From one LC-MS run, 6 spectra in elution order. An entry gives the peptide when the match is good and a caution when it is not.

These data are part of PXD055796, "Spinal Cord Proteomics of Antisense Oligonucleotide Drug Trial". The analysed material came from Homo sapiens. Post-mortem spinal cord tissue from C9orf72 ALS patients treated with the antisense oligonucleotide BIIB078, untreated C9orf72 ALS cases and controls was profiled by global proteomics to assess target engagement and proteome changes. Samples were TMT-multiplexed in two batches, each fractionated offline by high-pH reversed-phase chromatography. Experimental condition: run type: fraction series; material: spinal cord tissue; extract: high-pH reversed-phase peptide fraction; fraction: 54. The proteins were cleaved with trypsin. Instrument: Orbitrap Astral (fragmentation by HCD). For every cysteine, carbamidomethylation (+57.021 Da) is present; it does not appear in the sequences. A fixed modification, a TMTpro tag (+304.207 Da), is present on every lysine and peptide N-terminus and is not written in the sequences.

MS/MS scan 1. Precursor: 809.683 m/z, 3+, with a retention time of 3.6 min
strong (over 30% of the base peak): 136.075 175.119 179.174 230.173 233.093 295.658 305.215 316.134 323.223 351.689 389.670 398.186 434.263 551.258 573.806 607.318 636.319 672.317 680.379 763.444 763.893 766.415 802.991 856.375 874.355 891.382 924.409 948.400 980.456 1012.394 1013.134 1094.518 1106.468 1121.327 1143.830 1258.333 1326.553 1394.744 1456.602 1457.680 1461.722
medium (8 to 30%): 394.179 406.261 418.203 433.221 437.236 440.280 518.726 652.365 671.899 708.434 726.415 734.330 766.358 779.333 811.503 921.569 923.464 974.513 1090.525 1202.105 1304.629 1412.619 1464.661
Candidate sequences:
1. EDSCQLGYSAGPCM(ox)GMTSR [80%]
2. EDSCQLGYSAGPCMGM(ox)TSR [5%]
What each peak is under the best match: 175.12 y1 +R, 551.26 y5, 1012.39 y9, 434.26 b1 +E, 636.32 b3 +DS, 924.41 b5 +CQ, 1094.52 b7 +LG, 891.38 y8-CH4SO, 948.40 y9-CH4SO, 1326.55 y13-CH4SO, 406.26 a1, 136.08 imm(Y), 305.22 tag ion

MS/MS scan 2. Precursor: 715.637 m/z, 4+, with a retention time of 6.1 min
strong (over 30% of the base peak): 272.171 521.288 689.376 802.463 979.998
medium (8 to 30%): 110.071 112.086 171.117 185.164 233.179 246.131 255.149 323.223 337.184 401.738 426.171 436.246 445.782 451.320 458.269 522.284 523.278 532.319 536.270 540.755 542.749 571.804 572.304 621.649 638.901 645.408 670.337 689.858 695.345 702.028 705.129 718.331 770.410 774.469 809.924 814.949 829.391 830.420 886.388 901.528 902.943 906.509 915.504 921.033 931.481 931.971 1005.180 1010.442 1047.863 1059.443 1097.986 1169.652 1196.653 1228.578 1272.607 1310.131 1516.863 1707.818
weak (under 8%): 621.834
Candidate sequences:
1. SEPALVPPKDEEAAVSTEEPR [90%]
Explained intensity: 33%
Cleavages seen: 7 of 20
What each peak is: 272.17 y2 +PR, 718.33 y6, 931.48 y14²⁺, 980.00 y15²⁺ +P, 521.29 b2 +SE, 689.38 b4 +PA, 802.46 b5 +L, 901.53 b6 +V, 774.47 a5, 112.09 imm(R-NH3)

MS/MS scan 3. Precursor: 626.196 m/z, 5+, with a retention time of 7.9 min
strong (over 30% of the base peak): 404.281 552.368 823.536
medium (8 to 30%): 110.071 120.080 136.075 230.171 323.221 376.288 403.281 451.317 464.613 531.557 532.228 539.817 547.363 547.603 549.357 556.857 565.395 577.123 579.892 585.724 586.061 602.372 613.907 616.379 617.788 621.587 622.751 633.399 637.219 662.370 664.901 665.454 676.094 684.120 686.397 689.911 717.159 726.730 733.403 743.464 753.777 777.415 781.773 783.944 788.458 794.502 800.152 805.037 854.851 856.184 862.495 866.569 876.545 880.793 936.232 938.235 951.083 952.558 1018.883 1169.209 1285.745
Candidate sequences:
1. VPPPVKPKPPVHFEITK [99%]
Explained intensity: 38%
Cleavages seen: 8 of 16
What each peak is: 451.32 y1 +K, 552.37 y2 +T, 665.45 y3 +I, 539.82 y6²⁺ +HFE, 686.40 y9²⁺ +PPV, 951.08 y11²⁺ +PK, 404.28 b1 +V, 794.50 b5, 613.91 b6²⁺ +K, 586.06 b8³⁺ +PK, 376.29 a1, 823.54 internal PPPVK, 110.07 imm(H), 120.08 imm(F)

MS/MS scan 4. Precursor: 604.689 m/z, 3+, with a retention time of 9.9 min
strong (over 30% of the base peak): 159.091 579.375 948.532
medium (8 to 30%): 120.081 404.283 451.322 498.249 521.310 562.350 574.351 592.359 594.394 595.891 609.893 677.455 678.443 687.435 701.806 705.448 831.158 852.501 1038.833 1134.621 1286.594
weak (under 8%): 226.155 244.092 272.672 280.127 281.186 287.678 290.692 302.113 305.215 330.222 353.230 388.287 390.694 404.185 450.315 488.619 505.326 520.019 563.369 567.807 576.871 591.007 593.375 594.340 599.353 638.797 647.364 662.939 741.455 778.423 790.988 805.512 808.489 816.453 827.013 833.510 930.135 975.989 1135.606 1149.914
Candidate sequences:
1. VTSIQDWVQK [99%]
Explained intensity: 58%
Cleavages seen: 9 of 9
What each peak is: 451.32 y1 +K, 579.38 y2 +Q, 678.44 y3 +V, 404.28 b1 +V, 505.33 b2 +T, 592.36 b3 +S, 705.45 b4 +I, 833.51 b5 +Q, 948.53 b6 +D, 1134.62 b7 +W, 562.35 y2-NH3, 574.35 b3-H2O, 687.44 b4-H2O, 677.46 a4, 805.51 a5, 244.09 internal QD, 302.11 internal DW, 159.09 imm(W), 305.22 tag ion

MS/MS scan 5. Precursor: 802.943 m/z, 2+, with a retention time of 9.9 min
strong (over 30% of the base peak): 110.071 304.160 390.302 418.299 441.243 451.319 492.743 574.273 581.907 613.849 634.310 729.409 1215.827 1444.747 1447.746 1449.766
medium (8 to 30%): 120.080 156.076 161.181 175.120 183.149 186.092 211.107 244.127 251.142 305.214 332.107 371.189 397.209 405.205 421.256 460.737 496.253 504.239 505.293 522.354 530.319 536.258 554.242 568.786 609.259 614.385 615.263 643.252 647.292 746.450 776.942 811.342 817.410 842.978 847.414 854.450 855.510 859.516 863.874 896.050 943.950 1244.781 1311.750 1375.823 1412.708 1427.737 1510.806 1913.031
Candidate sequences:
1. LLQEALEAEER [90%]
Explained intensity: 15%
Cleavages seen: 6 of 10
What each peak is: 175.12 y1 +R, 304.16 y2 +E, 504.24 y4 +AE, 817.41 y7 +ALE, 418.30 b1 +L, 859.52 b5, 615.26 y5-H2O, 390.30 a1, 305.21 tag ion

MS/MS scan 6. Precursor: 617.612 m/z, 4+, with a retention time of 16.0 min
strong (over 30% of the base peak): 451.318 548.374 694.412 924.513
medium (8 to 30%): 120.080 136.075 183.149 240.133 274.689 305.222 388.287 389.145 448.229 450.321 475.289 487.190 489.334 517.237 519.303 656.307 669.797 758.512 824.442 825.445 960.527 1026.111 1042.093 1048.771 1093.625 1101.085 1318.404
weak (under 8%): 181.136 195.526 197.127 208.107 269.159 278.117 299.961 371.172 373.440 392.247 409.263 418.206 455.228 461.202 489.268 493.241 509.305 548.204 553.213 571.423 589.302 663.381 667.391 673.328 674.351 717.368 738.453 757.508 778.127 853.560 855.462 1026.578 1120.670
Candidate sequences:
1. LFEMVLGPAAYNVPLPK [90%]
Explained intensity: 44%
Cleavages seen: 6 of 16
What each peak is: 451.32 y1 +K, 548.37 y2 +P, 274.69 y2²⁺, 758.51 y4 +PL, 694.41 b3 +LFE, 825.45 b4 +M, 924.51 b5 +V, 197.13 internal VP, 240.13 internal PAA, 517.24 internal PAAYN, 120.08 imm(F), 136.08 imm(Y)